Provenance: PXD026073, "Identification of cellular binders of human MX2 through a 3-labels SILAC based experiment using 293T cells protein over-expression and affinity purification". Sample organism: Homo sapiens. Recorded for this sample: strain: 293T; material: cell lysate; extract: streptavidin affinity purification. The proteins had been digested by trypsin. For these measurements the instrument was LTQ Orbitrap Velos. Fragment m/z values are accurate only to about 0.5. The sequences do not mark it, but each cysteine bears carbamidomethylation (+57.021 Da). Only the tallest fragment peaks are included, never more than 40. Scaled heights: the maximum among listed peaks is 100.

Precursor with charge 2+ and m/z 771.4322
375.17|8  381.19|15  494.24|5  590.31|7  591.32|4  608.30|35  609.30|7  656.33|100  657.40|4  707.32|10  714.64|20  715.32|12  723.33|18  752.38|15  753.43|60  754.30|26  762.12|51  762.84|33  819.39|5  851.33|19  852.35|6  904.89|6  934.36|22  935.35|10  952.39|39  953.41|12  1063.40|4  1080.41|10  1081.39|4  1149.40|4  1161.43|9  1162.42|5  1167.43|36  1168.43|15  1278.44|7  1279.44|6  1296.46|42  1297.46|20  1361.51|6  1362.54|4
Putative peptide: LK[Label:2H(4)]ESQTQDNITVR[Label:13C(6)] (secure)
Modified residues: a SILAC label on K2 and a heavy SILAC label on R13; Formula: C57[13C]6H106[2H]4N20O24; Calculated monoisotopic mass: 1540.8454 Da; Precursor error: +2.9 ppm; Intensity explained: 59%; Bonds covered: 11 of 12; Protein: Regulator of nonsense transcripts 1 (UPF1, Q92900); Residues: 320-332; Precursor neutral mass: 1540.850 Da
Matched peaks:
prec-H2O++	762.12
y11	1296.46
y8	952.39
y10	1167.43
y5	608.30
b8	934.36
y11 M+1	1297.46
y12++	714.64
y7	851.33
y6	723.33
y10 M+1	1168.43
y3	381.19
y8 M+1	953.41
y9	1080.41
b10	1161.43
b3	375.17
y11-H2O	1278.44
y5 M+1	609.30
b12	1361.51
y7 M+1	852.35
y4	494.24
b10 M+1	1162.42
b7	819.39
y9 M+1	1081.39
b12 M+1	1362.54
y9-NH3	1063.40
y10-H2O	1149.40